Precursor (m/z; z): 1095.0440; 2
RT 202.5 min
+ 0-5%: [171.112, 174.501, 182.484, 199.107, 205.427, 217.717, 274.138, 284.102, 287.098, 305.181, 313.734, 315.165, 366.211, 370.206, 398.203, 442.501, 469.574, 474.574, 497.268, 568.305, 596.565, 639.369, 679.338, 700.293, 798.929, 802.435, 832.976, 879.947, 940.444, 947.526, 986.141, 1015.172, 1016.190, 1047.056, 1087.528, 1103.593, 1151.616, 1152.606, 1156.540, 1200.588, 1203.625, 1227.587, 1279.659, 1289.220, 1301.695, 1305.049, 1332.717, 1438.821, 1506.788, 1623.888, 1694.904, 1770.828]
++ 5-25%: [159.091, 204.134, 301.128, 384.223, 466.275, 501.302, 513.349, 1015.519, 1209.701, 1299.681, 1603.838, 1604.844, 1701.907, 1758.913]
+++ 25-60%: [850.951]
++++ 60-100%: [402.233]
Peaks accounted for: 204.134 -> y2, 305.181 -> y3, 402.233 -> y4, 501.302 -> y5, 1151.616 -> y10, 1279.659 -> y11, 1506.788 -> y14, 1603.838 -> y15, 850.951 -> y16++, 301.128 -> b2, 384.223 -> y4-H2O, 284.102 -> b2-NH3, 1770.828 -> b16-NH3, 171.112 -> internal GL, 199.107 -> internal PT, 159.091 -> imm(W), 1604.844 -> y15 M+1
Top candidate: WNMGPPGGLQEFNFIVPTGK
Reliability: firm
Other contenders: none
Chemical formula: C102H149N25O27S | Mass error: -1.9 ppm

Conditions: The sample was obtained from Homo sapiens. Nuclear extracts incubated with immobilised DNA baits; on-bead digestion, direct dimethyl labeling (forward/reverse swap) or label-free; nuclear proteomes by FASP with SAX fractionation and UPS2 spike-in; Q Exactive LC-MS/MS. Experimental condition: strain: K562; treatment: none (nuclear proteome); extract: nuclear extract, FASP digest; method: label-free, SAX fractionation; fraction: SAX pH 4. The method of fragmentation was HCD.